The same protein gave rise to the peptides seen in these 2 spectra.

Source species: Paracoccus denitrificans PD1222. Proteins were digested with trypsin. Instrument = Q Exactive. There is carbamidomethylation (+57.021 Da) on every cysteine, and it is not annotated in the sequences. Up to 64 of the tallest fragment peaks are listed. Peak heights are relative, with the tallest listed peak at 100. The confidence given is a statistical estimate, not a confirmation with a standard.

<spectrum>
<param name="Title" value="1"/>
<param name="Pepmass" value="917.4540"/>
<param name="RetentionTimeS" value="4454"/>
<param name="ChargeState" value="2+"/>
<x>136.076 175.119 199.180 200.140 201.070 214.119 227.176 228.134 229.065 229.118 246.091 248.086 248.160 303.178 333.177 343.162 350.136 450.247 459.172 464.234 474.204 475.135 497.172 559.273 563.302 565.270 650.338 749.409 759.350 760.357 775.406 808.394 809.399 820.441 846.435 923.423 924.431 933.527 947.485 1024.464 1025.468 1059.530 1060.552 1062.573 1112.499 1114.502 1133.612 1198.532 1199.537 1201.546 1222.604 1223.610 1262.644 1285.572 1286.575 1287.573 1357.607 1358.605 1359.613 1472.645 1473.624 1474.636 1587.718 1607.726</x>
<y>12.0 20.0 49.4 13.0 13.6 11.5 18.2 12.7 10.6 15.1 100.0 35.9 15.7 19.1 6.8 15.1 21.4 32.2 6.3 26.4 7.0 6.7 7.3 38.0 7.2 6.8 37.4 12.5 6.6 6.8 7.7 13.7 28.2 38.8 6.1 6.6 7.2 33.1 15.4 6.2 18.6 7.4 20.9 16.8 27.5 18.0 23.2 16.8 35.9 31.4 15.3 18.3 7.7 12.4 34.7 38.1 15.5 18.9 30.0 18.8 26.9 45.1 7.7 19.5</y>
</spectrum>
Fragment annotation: 248.16 [y2 +TK]; 464.23 [y4 +SE]; 563.30 [y5 +V]; 650.34 [y6 +S]; 749.41 [y7 +V]; 820.44 [y8 +A]; 933.53 [y9 +I]; 1062.57 [y10 +E]; 1133.61 [y11 +A]; 1262.64 [y12 +E]; 1607.73 [y15 +DDD]; 227.18 [b2 +LL]; 199.18 [a2]; 459.17 [int. LDDD]; 475.14 [int. DDDE]
Putative peptide: LLDDDEAEIAVSVSETK 0.99

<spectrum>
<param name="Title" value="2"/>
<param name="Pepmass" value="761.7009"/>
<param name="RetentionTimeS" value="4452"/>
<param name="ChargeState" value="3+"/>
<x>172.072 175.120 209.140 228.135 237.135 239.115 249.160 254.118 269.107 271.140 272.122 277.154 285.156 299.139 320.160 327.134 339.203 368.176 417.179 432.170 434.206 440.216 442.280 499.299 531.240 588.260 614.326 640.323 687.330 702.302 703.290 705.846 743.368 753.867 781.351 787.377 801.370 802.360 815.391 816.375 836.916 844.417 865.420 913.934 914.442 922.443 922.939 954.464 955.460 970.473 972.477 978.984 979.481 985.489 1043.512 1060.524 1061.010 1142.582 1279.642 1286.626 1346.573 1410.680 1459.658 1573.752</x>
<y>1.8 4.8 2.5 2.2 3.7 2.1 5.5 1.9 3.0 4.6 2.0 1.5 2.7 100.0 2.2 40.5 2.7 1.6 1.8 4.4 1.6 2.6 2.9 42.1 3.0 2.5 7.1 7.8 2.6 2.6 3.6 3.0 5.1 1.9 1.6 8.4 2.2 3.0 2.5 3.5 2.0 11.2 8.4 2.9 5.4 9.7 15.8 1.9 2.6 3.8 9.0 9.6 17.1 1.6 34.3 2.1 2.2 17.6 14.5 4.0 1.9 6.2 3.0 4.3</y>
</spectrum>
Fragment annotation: 175.12 [y1 +R]; 442.28 [y4 +PGL]; 499.30 [y5 +G]; 614.33 [y6 +D]; 743.37 [y7 +E]; 844.42 [y8 +T]; 972.48 [y9 +Q]; 1043.51 [y10 +A]; 1142.58 [y11 +V]; 1279.64 [y12 +H]; 640.32 [y12(2+)]; 1410.68 [y13 +M]; 705.85 [y13(2+)]; 1573.75 [y14 +Y]; 787.38 [y14(2+)]; 836.92 [y15(2+) +V]; 865.42 [y16(2+) +G]; 922.44 [y17(2+) +N]; 978.98 [y18(2+) +L]; 1060.52 [y19(2+) +Y]; 327.13 [b2 +YY]; 440.22 [b3 +L]; 954.46 [y9-H2O]; 913.93 [y17-NH3(2+)]; 970.47 [y18-NH3(2+)]; 299.14 [a2]; 172.07 [int. NG]; 209.14 [int. HV-CO]; 228.14 [int. LN]; 237.14 [int. HV]; 249.16 [int. YL-CO]; 269.11 [int. MH]; 271.14 [int. NGV]; 277.15 [int. YL]; 285.16 [int. LNG]; 320.16 [int. GVY]; 368.18 [int. MHV]; 432.17 [int. YMH]; 434.21 [int. NGVY]; 531.24 [int. VYMH]; 914.44 [y17-NH3(2+) M+1]; 922.94 [y17(2+) M+1]; 979.48 [y18(2+) M+1]
Putative peptide: YYLNGVYMHVAQTEDGPGLR 0.99

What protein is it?
Beta sliding clamp (Pden_2834, A1B5X4).

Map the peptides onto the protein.
YYLNGVYMHVAQTEDGPGLR (154-173), LLDDDEAEIAVSVSETK (212-228).

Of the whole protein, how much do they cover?
37 of 372 residues covered (10%).